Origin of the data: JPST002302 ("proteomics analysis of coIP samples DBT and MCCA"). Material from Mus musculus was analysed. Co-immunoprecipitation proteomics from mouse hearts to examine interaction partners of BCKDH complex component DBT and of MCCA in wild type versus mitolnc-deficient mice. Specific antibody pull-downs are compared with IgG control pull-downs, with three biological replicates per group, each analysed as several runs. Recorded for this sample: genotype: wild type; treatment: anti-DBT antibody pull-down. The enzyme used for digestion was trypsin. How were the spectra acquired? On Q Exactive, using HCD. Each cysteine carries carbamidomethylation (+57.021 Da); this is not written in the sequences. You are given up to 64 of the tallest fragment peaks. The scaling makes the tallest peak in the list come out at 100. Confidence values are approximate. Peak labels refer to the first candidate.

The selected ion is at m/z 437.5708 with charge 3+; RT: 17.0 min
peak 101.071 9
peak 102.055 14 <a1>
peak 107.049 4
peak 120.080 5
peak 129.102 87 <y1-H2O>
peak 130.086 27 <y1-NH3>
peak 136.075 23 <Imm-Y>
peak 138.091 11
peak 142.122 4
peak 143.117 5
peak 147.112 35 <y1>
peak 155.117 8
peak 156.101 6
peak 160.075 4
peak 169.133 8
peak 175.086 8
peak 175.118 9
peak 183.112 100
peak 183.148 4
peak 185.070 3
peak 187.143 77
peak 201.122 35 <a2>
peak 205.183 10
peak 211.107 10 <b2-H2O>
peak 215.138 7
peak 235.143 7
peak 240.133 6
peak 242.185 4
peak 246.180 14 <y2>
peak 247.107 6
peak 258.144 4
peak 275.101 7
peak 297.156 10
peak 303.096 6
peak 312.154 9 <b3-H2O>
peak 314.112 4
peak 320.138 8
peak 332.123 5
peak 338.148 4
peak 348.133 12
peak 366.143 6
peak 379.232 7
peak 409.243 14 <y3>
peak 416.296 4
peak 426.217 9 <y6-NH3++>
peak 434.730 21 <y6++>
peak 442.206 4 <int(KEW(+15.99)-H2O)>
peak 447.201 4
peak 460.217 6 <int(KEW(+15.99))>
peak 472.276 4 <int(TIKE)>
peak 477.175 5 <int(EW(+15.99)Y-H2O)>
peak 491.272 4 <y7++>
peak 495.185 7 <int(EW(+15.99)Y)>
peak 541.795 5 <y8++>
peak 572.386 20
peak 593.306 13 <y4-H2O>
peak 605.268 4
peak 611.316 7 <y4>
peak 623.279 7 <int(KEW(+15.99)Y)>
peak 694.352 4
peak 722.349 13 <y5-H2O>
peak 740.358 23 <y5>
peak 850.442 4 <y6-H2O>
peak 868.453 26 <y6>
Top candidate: EVTIKEW(+15.99)YVK (90%)
Calculated monoisotopic mass: 1309.6918 Da | Mass error: -0.9 ppm | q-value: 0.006 | Protein: Lipoamide acyltransferase component of branched-chain alpha-keto acid dehydrogenase complex, mitochondrial (Dbt, P53395) | Protein positions: 78-87 | Protein's organism: Mus musculus | Precursor neutral mass: 1309.691 Da | Stretches of unproven order: E1-V2